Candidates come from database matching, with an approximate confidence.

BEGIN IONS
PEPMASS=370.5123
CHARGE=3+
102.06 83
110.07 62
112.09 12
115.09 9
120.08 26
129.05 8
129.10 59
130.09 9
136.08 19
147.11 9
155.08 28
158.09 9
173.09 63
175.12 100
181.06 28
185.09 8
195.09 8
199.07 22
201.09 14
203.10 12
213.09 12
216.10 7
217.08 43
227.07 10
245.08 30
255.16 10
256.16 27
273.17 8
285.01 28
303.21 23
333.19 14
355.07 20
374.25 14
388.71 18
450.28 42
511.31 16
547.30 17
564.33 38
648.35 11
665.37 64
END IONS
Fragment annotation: [(175.12, "y1"), (102.06, "imm. E"), (665.37, "y5"), (173.09, "a2"), (217.08, "int ED-CO"), (450.28, "y3"), (564.33, "y4"), (245.08, "int ED"), (120.08, "imm. F"), (303.21, "y2"), (388.71, "y6-H2O++"), (547.30, "y4-NH3"), (333.19, "y5++"), (201.09, "b2"), (112.09, "imm. R-NH3"), (648.35, "y5-NH3"), (227.07, "int ED-H2O"), (158.09, "y1-NH3"), (216.10, "int TN")]
Sequence: AEDETNFKR (prob. 0.99)
PTMs: none
Chemical formula: C46H72N14O18
Calculated monoisotopic mass: 1108.5149 Da
Bond coverage: 6 of 8
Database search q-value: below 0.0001
Protein: Phosphoribosylformylglycinamidine synthase (NCU08685, Q7S8V0)
Location: 980-988
Species: Neurospora crassa
Precursor neutral mass: 1108.515 Da
Stretches of unproven order: A1-E2, D3-E4

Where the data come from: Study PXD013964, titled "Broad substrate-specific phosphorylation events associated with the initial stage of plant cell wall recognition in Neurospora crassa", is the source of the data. This sample is of Neurospora crassa origin. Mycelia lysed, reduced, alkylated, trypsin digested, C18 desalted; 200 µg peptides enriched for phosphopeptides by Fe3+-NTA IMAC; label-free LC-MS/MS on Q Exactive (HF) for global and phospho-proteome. The sample: strain: FGSC 2489; genotype: wild type; medium: Vogel's salts, pre-grown on 2% sucrose; treatment: D-xylose; dose: 2 mM; time: 2 minute. Proteolytic enzyme: trypsin.